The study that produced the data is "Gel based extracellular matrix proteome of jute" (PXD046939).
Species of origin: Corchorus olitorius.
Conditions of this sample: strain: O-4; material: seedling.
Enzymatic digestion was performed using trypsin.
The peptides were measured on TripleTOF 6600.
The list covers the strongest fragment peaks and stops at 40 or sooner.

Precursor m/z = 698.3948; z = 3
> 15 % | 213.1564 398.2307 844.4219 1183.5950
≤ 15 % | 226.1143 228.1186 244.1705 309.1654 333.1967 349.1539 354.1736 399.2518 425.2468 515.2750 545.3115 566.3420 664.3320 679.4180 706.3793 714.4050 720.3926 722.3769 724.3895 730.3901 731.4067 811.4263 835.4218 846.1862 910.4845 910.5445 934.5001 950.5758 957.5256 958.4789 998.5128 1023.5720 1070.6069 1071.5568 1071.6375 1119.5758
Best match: SVLGTPQQVILINGQFPGPK
Estimated probability: 90%
Modifications: none
Theoretical neutral mass: 2092.1681 Da
Precursor error: -2.6 ppm
Protein match: Multicopper oxidase, type 1 (COLO4_11344, A0A1R3K4R6)
Position in protein: 41-60
Measured neutral mass: 2092.163 Da
Order taken from the database: S1-Q8, G14-Q15, P17-G18, P19-K20
Fragment assignments: y4 (398.2307) | y8 (844.4219) | int(VL) (213.1564) | y7 (730.3901) | y10 (1070.6069) | y9 (957.5256) | y2 (244.1705) | int(PQQVIL) (679.4180) | int(PQQ) (354.1736) | y5 (545.3115) | b8 (811.4263) | b9 (910.4845) | int(PQ) (226.1143) | b10 (1023.5720)